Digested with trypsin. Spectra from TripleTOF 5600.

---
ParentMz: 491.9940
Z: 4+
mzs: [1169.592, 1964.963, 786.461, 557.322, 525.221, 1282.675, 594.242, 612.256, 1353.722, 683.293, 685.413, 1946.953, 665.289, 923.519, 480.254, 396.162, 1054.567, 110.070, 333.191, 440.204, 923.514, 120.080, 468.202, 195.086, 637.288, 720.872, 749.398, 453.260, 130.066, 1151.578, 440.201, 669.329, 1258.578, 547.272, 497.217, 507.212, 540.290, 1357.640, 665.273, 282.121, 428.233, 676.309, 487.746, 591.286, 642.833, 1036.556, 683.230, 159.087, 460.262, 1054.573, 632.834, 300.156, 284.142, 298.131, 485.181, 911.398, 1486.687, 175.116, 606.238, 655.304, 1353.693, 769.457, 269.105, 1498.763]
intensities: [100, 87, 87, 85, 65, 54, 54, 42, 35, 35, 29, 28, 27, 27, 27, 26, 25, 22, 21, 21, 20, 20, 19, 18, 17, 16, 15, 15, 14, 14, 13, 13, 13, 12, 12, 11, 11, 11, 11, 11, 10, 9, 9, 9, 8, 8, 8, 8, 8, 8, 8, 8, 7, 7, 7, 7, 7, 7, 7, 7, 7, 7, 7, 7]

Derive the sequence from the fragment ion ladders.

Precursor: m/z 491.9940; charge: 4+; neutral mass: 1963.947 Da.

In the y series, reading runs from the C-terminus and begins at water plus a proton (19.018):
y1 175.116: +156.098 = R
y3 460.262: +285.146 = possibly E + R, or V + W (order not shown)
y4 557.322: +97.060 = P
y5 685.413: +128.091 = K
y6 786.461: +101.048 = T
y7 923.519: +137.058 = H
y8 1054.567: +131.048 = M
y9 1169.592: +115.025 = D
y10 1282.675: +113.083 = L/I
y11 1353.722: +71.047 = A
Last y ion to whole peptide (MH+): 611.23 = a gap that this step does not resolve

b series, N-terminal end first, starting from the mass of a proton (1.007):
b2 195.086: +194.079 = possibly G + H (order not shown)
b3 282.121: +87.035 = S
b4 468.202: +186.081 = W
b5 525.221: +57.019 = G
b6 612.256: +87.035 = S
b7 683.293: +71.037 = A
b9 911.398: +228.105 = possibly D + L/I, or E + V, or M + P, or N + N (order not shown)

Sequence with mass gaps: [194.079 Da]SWGSALDMHTKP[285.146 Da]R. L is written for L/I.

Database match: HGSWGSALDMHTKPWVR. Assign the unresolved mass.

- HG: calculated 194.080, observed 194.079
- WV: calculated 285.148, observed 285.146
Its calculated mass is 1963.948 Da, and the precursor gives 1963.947.

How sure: firm, 99%
Annotation:
ion	m/z
y9	1169.59
parent	1964.96
y6	786.46
y4	557.32
b5	525.22
y10	1282.68
b6-H2O	594.24
b6	612.26
y11	1353.72
b7	683.29
y5	685.41
y7	923.52
y8	1054.57
Imm-H	110.07
a4	440.20
b4	468.20
b2	195.09
y12^2+	720.87
y13^2+	749.40
y7-H2O^2+	453.26
y9-H2O	1151.58
int LDMH	497.22
b5-H2O	507.21
y4-NH3	540.29
b7-H2O	665.27
b3	282.12
y10^3+	428.23
parent-NH3^4+	487.75
y8-H2O	1036.56
y3	460.26
y10-H2O^2+	632.83
int ALD	300.16
int PW	284.14
int DMHT	485.18
b9	911.40
y1	175.12
int MH	269.11